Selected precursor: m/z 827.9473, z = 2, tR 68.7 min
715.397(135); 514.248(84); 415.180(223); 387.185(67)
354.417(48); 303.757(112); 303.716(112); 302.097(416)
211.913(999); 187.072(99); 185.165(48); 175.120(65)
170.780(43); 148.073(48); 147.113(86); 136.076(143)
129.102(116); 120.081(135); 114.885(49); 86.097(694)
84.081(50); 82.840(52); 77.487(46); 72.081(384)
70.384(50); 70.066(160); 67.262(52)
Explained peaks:
70.07  imm(P)
72.08  imm(V)
84.08  imm(K-NH3)
86.10  imm(L/I)
129.10  y1-H2O
147.11  y1
187.07  b2
302.10  b3
387.19  a4
415.18  b4
514.25  b5
715.40  y7
Suggested sequence: DADLVIEAIPESLAAK, probability 90%
Theoretical neutral mass: 1653.8825 Da; Precursor error: -1.5 ppm; Bond coverage: 6 of 15; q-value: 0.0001; Protein match: 3-hydroxyacyl-CoA dehydrogenase, NAD binding domain protein (FTRO_0030650, A0A3F3GYN3); Residues: 82-97; Protein's organism: Fructobacillus tropaeoli; Observed mass: 1653.880 Da; Order not shown by the fragments: D1-A2, I6-I9, P10-A15

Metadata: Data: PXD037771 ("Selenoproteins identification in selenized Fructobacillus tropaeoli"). The origin of the sample is Fructobacillus tropaeoli. The sample: strain: CRL 2034; material: cell-free extract; medium: MRSf; time: 24 h growth; extract: size-exclusion chromatography selenium peak fraction, trypsin digest. The peptides result from digestion with trypsin. MS/MS on Q Exactive HF, fragmentation by HCD.